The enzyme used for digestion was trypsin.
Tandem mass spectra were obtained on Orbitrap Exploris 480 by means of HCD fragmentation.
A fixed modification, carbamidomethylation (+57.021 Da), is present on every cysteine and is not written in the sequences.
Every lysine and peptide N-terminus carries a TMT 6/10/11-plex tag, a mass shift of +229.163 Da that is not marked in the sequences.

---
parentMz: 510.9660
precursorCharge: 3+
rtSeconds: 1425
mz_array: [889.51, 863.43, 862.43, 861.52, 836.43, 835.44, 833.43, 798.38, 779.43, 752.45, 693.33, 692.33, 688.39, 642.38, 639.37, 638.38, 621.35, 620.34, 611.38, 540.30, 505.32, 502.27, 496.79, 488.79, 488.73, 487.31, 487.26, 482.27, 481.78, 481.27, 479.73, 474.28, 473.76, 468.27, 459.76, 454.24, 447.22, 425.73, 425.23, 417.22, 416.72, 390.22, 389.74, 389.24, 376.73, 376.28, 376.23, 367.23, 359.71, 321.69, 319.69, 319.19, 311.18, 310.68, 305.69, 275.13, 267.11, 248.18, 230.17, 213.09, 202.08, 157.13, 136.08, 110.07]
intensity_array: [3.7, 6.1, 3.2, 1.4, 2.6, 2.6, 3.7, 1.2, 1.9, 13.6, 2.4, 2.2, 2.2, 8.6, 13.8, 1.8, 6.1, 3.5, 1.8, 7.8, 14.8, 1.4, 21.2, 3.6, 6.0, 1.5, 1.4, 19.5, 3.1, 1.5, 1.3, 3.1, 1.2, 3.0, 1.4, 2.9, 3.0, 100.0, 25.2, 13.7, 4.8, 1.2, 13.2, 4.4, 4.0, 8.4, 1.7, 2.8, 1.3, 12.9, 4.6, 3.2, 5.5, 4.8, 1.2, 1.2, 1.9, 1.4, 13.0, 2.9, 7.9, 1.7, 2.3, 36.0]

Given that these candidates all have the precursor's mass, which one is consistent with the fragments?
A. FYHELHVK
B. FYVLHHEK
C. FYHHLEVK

FYVLHHEK (B).

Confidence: 0.99
Ion assignments: {"376.28": "y1+", "505.32": "y2+", "642.38": "y3+", "321.69": "y3++", "779.43": "y4+", "390.22": "y4++", "540.30": "b2+", "639.37": "b3+", "752.45": "b4+", "889.51": "b5+", "487.31": "y2-H2O+", "611.38": "a3+", "861.52": "a5+", "110.07": "immonium H", "136.08": "immonium Y", "230.17": "tag ion"}